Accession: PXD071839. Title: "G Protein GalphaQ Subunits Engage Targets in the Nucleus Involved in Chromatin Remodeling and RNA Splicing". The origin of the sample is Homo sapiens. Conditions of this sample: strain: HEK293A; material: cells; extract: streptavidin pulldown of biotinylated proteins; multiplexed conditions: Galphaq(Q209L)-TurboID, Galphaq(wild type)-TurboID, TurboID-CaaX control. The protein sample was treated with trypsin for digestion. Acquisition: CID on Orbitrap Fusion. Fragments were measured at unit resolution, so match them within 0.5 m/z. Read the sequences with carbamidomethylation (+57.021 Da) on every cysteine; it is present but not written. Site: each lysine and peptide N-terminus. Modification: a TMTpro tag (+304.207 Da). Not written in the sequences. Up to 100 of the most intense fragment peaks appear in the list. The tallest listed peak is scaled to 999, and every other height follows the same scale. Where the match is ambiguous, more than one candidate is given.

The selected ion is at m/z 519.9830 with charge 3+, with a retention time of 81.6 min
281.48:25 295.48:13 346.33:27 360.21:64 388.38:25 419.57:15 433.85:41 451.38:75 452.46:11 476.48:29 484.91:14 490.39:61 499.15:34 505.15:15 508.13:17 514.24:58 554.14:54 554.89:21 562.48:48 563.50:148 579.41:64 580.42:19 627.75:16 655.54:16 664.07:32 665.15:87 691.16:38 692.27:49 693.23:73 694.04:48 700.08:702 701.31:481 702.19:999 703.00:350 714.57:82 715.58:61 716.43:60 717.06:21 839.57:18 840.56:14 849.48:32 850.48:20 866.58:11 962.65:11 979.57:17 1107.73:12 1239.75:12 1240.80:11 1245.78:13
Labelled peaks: 451.38 [y1], 579.41 [y2], 839.57 [y4], 360.21 [b3++], 866.58 [b4], 433.85 [b4++], 979.57 [b5], 490.39 [b5++], 849.48 [b4-NH3], 514.24 [p-H2O+++], 452.46 [y1 M+1], 580.42 [y2 M+1], 850.48 [b4-NH3 M+1]
Candidates, best first:
- REEFIQK, probability 98%
Mods: only the fixed ones; Theoretical neutral mass: 1556.9172 Da; Precursor error: +6.4 ppm; Share of listed intensity explained: 12%; Bonds covered: 4 of 6; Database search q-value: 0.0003; Precursor neutral mass: 1556.927 Da; Residues whose order the peaks leave open: R1-E3